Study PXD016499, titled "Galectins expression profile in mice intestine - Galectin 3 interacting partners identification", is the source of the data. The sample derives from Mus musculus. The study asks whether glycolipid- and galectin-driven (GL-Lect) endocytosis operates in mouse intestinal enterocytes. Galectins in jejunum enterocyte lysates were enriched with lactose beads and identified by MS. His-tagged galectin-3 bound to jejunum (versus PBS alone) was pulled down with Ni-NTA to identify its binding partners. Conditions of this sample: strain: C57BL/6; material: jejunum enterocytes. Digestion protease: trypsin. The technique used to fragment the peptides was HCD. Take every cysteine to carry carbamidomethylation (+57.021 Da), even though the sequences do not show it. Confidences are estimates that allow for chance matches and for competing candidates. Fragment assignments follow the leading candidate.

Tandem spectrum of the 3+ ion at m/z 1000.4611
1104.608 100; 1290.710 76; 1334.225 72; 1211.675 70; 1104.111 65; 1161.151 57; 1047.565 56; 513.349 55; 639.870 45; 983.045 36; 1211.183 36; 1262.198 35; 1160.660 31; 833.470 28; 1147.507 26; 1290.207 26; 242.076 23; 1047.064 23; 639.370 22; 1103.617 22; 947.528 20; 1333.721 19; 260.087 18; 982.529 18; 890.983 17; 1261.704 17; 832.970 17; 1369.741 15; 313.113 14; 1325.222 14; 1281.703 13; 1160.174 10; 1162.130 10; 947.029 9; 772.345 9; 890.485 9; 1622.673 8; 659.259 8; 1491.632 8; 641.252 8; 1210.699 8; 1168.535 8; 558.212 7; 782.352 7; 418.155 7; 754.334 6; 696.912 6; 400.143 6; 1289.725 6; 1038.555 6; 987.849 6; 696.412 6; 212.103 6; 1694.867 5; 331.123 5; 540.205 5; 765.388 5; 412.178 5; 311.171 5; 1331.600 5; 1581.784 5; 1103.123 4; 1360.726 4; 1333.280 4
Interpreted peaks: y6 (782.352), y10 (1168.535), y11 +Y (1331.600), y12 +C (1491.632), y13 +M (1622.673), y20++ (1147.507), b3-H2O (212.103), b4-H2O (311.171)
Rank 1: AASVYTLPAGADFLMCYSVAEGYYSHR (60%)